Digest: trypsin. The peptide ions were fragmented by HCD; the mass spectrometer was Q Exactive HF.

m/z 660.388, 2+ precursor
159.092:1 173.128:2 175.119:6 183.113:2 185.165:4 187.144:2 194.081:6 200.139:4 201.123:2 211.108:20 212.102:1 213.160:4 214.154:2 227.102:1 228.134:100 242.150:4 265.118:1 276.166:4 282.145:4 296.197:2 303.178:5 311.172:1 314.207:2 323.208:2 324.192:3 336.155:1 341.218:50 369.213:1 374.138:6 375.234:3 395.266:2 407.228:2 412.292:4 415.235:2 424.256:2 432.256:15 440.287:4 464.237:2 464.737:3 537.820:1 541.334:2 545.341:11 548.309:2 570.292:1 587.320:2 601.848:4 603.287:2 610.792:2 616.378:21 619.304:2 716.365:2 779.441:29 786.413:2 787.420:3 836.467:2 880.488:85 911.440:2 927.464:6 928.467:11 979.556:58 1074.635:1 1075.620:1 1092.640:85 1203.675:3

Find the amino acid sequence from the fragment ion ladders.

From precursor m/z 660.388 and charge 2+, the neutral mass comes to 1318.761 Da.

Series: y; read from: C-terminus; start: water plus a proton (19.018):
y1 175.119: +156.101 = R
y2 276.166: +101.047 = T
y3 375.234: +99.068 = V
y4 432.256: +57.022 = G
y5 545.341: +113.085 = L/I
y6 616.378: +71.037 = A
y7 779.441: +163.063 = Y
y8 880.488: +101.047 = T
y9 979.556: +99.068 = V
y10 1092.640: +113.084 = L/I
From: last y ion; to: whole peptide (MH+); difference: 227.13 = a gap that could be A + R, or L/I + N, or Q + V

b series, N-terminal residue first, counted from a proton (1.007):
b2 228.134: +227.127 = a gap that could be A + R, or L/I + N, or Q + V
b3 341.218: +113.084 = L/I
b4 440.287: +99.069 = V
b5 541.334: +101.047 = T

Result: [gap 227.127]LVTYALGVTR, incomplete where a mass is shown. L = Leu or Ile.

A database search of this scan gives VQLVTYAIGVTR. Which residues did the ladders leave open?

Gap 227.127 -> VQ (227.127)
Peptide mass: 1318.761 Da (calculated).

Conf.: 99%
Ion assignments:
175.119,y1
276.166,y2
375.234,y3
432.256,y4
545.341,y5
616.378,y6
779.441,y7
880.488,y8
979.556,y9
1092.640,y10
228.134,b2
341.218,b3
440.287,b4
541.334,b5
1074.635,y10-H2O
1075.620,y10-NH3
537.820,y10-H2O^2+
1203.675,y11-NH3
601.848,y11-H2O^2+
211.108,b2-NH3
323.208,b3-H2O
324.192,b3-NH3
200.139,a2
412.292,a4
173.128,int VT-CO
183.113,int VT-H2O
185.165,int LV-CO
201.123,int VT
213.160,int LV
214.154,int QL-CO
242.150,int QL
265.118,int TY
296.197,int LVT-H2O
314.207,int LVT
336.155,int TYA